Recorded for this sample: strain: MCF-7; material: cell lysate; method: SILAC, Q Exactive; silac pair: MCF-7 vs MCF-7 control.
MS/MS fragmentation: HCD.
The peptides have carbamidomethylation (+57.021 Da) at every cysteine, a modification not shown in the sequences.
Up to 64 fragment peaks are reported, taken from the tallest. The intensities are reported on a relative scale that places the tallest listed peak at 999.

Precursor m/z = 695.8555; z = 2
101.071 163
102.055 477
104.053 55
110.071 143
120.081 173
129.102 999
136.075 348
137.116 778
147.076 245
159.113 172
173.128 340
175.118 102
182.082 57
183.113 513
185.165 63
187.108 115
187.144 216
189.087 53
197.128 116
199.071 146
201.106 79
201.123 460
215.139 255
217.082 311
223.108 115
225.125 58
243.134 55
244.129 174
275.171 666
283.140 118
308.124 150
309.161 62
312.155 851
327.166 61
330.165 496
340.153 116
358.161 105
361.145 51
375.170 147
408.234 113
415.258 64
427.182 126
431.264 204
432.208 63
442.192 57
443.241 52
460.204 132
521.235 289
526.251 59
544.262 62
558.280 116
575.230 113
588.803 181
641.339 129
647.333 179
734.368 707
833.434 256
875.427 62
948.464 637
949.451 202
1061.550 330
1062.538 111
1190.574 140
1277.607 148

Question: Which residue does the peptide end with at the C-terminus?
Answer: Alanine [A].

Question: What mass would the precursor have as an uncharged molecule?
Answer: M = (m/z − 1.00728) × 2 = 1389.696 Da.

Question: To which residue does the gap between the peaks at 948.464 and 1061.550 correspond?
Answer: The two peaks differ by 113.086; this matches leucine or isoleucine (L/I), residue mass 113.084.

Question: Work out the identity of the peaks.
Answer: y2 +GA (147.076) | y3 +K (275.171) | y5 +GV (431.264) | y7 +SE (647.333) | y8 +S (734.368) | y9 +V (833.434) | y10 +D (948.464) | y11 +I (1061.550) | y13 +SE (1277.607) | b2 +LS (201.123) | b3 +E (330.165) | b5 +ID (558.280) | b2-H2O (183.113) | b3-H2O (312.155) | a2 (173.128) | internal VS-CO (159.113) | internal VS (187.108) | internal SE-CO (189.087) | internal SE-H2O (199.071) | internal EI-CO (215.139) | internal SE (217.082) | internal EI-H2O (225.125) | internal EI (243.134) | internal EID-H2O (340.153) | internal EID (358.161) | Imm-E (102.055)

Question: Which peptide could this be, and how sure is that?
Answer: LSEIDVSSEGVKGA (almost certain)

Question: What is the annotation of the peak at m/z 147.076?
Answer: The ion y2 accounts for m/z 147.076: the last 2 residues (GA), charge 1+.

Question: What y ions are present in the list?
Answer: y2, y3, y5, y7, y8, y9, y10, y11 and y13.